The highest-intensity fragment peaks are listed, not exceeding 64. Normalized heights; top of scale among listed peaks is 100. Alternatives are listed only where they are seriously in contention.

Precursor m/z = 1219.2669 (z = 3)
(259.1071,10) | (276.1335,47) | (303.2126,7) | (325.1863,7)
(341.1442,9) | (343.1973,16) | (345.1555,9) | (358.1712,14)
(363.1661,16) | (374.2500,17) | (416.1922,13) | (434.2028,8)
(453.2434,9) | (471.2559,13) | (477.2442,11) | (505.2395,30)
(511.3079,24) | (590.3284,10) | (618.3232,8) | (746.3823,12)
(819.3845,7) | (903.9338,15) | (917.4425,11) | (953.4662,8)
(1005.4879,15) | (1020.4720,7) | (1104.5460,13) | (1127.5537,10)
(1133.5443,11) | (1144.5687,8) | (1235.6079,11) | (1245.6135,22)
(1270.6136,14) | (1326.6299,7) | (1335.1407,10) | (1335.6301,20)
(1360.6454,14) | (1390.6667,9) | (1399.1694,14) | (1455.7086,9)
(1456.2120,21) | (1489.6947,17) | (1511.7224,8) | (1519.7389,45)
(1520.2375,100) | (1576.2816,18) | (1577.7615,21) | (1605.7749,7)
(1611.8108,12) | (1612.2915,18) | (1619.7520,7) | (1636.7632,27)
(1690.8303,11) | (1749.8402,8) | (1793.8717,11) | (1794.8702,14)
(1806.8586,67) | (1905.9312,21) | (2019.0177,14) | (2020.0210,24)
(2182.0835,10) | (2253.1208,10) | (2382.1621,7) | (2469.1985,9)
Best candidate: FQSAAIGALQEASEAYLVGLFEDTNLC[Cysteinyl]AIHAKR (85%)
Modified residues: cysteinylation on C27
Molecular formula: C160H251N43O51S2
Monoisotopic mass: 3654.7811 Da
Bonds covered: 26 of 32
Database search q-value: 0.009
Protein match: Histone H3.3 (H3-3A, P84243)
Precursor neutral mass: 3654.779 Da
Order not shown by the fragments: F1-Q2, G7-A8, N25-L26, C27-I29, K32-R33
Ions assigned: 259.1071: b2-NH3, 276.1335: b2, 303.2126: y2, 343.1973: internal SAAI, 345.1555: b3-H2O, 358.1712: internal QSAA, 363.1661: b3, 374.2500: y3, 416.1922: b4-H2O, 434.2028: b4, 477.2442: a5, 505.2395: b5, 511.3079: y4, 590.3284: a6, 618.3232: b6, 746.3823: b8, 903.9338: y15++, 917.4425: y7, 953.4662: y16++, 1127.5537: y9-NH3, 1144.5687: y9, 1245.6135: y10, 1270.6136: y22++, 1326.6299: y23-NH3++, 1335.1407: y23++, 1360.6454: y11, 1390.6667: y24-NH3++, 1399.1694: y24++, 1455.7086: y25++, 1456.2120: y25++ 13C, 1489.6947: y12, 1519.7389: y27++, 1520.2375: y27++ 13C, 1576.2816: y28++, 1611.8108: y29++, 1619.7520: b16-H2O, 1636.7632: y13, 1690.8303: y31++, 1749.8402: y14, 1806.8586: y15, 1905.9312: y16, 2019.0177: y17, 2020.0210: b20, 2182.0835: y18, 2253.1208: y19, 2382.1621: y20, 2469.1985: y21

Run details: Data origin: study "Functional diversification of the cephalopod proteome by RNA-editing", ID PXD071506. The study covers Homo sapiens and Doryteuthis pealeii. Proteolysis was carried out with trypsin. Setup: Orbitrap Exploris 480, HCD.